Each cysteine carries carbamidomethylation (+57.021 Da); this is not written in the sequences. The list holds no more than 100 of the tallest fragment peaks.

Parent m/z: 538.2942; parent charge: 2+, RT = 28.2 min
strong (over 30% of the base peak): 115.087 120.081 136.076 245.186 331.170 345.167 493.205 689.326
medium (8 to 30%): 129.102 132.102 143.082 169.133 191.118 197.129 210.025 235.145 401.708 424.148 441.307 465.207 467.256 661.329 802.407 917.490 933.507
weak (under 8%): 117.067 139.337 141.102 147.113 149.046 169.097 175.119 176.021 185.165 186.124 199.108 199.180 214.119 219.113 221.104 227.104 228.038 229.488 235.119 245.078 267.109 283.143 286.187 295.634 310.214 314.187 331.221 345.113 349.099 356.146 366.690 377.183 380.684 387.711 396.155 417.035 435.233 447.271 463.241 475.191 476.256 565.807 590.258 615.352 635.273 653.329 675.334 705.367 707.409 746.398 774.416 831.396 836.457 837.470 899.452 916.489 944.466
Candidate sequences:
1. AAPEEHPVLL - 0.99
Modifications: none | Molecular formula: C49H78N12O15 | Precursor mass error: +2.7 ppm | Bond coverage: 6 of 9 | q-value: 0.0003 | Observed mass: 1074.574 Da | Termini: one end was not made by the enzyme | Order taken from the database: E5-H6, P7-V8
Assigned peaks: [(115.087, "a(2)"), (689.326, "internal PEEHPV"), (493.205, "internal PEEH"), (245.186, "y(2)"), (143.082, "b(2)"), (933.507, "y(8)"), (467.256, "y(8)^2"), (132.102, "y(1)"), (441.307, "y(4)"), (590.258, "internal PEEHP"), (310.214, "internal PVL"), (836.457, "y(7)"), (356.146, "internal PEE"), (396.155, "internal EEH"), (707.409, "y(6)"), (831.396, "b(8)"), (635.273, "b(6)"), (447.271, "internal HPVL")]

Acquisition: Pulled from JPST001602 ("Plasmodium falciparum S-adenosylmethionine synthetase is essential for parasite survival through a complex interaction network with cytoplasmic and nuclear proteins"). Experimental condition: organism: Plasmodium falciparum; strain: NF54; extract: streptavidin pull-down of biotinylated proteins; method: nanoLC-MS/MS Orbitrap Exploris 480 DDA positive mode. For digestion, trypsin was used. The peptide ions were fragmented by HCD.